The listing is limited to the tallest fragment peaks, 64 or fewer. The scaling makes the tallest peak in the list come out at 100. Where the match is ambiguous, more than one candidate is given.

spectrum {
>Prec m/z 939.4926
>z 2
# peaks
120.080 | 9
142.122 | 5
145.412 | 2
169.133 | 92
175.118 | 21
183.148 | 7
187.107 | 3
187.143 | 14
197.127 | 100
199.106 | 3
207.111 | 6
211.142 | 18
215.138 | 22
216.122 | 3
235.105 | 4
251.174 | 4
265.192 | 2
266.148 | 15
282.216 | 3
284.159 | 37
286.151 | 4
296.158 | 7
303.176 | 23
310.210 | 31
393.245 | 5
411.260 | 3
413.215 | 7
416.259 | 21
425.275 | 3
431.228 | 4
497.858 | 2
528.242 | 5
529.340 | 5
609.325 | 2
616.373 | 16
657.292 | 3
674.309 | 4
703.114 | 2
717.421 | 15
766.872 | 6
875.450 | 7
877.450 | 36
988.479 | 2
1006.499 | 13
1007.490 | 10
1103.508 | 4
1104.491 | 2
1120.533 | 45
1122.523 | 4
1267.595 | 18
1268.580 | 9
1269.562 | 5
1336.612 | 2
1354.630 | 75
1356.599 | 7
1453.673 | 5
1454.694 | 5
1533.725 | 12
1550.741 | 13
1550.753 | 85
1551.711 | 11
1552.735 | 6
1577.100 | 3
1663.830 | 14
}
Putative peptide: ITLPVSFNEC[+57.0215]TSLLQR
Confidence: almost certain, 99%
Mods: carbamidomethylation on C10; Mass error: -0.6 ppm; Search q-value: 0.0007; Neutral mass: 1876.971 Da
Peaks accounted for:
* 120.080 = imm F
* 175.118 = y1
* 183.148 = internal LP-CO
* 187.107 = internal VS
* 187.143 = a2
* 197.127 = b2-H2O
* 207.111 = internal SF-CO
* 211.142 = internal LP
* 215.138 = b2
* 235.105 = internal SF
* 266.148 = internal PVS-H2O
* 284.159 = internal PVS
* 286.151 = y2-NH3
* 303.176 = y2
* 310.210 = b3-H2O
* 411.260 = internal TLPV
* 416.259 = y3
* 425.275 = b4
* 431.228 = internal PVSF
* 529.340 = y4
* 616.373 = y5
* 674.309 = internal PVSFNE
* 717.421 = y6
* 766.872 = y13-H2O²⁺
* 877.450 = y7
* 988.479 = y8-H2O
* 1006.499 = y8
* 1103.508 = y9-NH3
* 1120.533 = y9
* 1267.595 = y10
* 1336.612 = y11-H2O
* 1354.630 = y11
* 1533.725 = y13-NH3
* 1550.753 = y13
* 1663.830 = y14

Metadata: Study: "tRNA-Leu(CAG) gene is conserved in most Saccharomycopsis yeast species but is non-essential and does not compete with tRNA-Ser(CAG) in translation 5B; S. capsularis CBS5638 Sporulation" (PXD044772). Sample organism: Saccharomycopsis capsularis. Cells from sporulation plates (YM agar, 25°C, 24 days) lysed and digested with LysC/trypsin using the Preomics iST kit, with or without iST column fractionation; C18 nanoLC (60 or 180 min) on Q Exactive, data-dependent top-12 HCD. Experimental condition: strain: CBS5638; material: cells; treatment: sporulation; time: 24 days; medium: YM agar. Cleavage enzyme: trypsin. Note that the instrument was Q Exactive. Charge deconvolution was applied to those fragments whose charge was readable.